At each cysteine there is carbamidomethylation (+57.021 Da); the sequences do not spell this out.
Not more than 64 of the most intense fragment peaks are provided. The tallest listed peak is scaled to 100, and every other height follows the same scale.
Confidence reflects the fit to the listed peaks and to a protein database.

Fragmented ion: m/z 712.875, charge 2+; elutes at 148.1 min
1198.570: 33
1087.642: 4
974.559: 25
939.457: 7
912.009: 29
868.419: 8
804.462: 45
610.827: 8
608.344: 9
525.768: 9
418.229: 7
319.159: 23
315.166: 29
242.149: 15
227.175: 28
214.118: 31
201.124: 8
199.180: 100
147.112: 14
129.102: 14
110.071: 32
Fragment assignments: 147.112 is y(1), 319.159 is y(3), 418.229 is y(4), 868.419 is y(7), 939.457 is y(8), 1198.570 is y(11), 227.175 is b(2), 129.102 is y(1)-H2O, 199.180 is a(2), 201.124 is IS internal
Sequence: LISATAYTWVN[Deamidated]GK (prob. 90%)
Formula: C66H101N15O20; Matched intensity: 51%; Protein: Uncharacterized protein (PP_3699, Q88GM2); Position in protein: 392-404; Neutral mass: 1423.735 Da; Order not fixed by the main ion series: S3-T5, Y7-W9, N11-G12

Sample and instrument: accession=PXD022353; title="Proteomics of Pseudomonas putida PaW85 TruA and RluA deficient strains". In terms of species, the sample is from Pseudomonas putida KT2440. Sample details: strain: PaW85 (KT2440 isogenic); material: whole cells; genotype: wild type; medium: M9 glucose + casamino acids; time: mid-log phase. Cleaved with trypsin. The mass spectrometer was LTQ Orbitrap XL.